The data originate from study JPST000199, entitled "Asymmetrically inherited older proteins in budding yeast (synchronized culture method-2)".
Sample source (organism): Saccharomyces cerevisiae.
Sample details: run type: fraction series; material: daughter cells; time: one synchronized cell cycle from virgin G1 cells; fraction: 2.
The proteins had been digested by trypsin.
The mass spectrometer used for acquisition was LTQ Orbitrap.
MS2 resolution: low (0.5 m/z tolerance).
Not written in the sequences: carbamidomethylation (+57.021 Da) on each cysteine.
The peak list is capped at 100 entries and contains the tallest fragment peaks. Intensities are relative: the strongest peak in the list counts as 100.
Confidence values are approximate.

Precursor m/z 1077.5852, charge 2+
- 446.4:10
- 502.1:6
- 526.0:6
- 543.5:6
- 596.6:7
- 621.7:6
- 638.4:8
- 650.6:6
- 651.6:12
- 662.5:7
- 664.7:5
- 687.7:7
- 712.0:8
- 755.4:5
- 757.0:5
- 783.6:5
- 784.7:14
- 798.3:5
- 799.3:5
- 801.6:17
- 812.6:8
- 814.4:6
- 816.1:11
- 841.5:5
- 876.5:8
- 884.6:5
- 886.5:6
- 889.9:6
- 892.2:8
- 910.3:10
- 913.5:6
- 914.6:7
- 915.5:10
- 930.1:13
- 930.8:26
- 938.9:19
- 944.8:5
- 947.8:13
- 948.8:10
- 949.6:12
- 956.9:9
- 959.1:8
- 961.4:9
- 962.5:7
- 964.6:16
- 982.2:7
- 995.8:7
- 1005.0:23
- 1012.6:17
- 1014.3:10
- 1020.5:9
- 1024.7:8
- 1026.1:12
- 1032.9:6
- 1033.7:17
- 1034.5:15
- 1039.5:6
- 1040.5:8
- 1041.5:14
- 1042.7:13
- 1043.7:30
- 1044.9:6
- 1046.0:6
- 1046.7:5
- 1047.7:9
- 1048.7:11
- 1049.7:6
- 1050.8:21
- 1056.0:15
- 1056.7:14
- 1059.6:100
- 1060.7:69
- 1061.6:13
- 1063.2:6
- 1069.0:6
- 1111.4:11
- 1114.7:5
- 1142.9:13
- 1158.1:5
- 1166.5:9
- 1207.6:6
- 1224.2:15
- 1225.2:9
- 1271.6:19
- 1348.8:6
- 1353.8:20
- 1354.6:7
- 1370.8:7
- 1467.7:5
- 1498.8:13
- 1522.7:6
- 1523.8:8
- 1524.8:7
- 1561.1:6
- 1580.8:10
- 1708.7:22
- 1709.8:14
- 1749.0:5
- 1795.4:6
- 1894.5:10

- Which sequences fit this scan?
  {"EAAEAAIQVEVLENLQSVLK": "confident"}

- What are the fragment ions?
  446.4	y4
543.5	b6
638.4	b7-H2O
687.7	y6
783.6	y7-H2O
801.6	y7
913.5	y8-NH3
930.8	y8
1012.6	b10
1043.7	y9
1044.9	y9 isotope
1111.4	b11
1142.9	y10
1207.6	b12-NH3
1271.6	y11
1353.8	b13
1354.6	b13 isotope
1370.8	y12
1467.7	b14
1498.8	y13
1580.8	b15

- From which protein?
  ATP synthase subunit delta, mitochondrial (ATP16, Q12165), residues 141 to 160.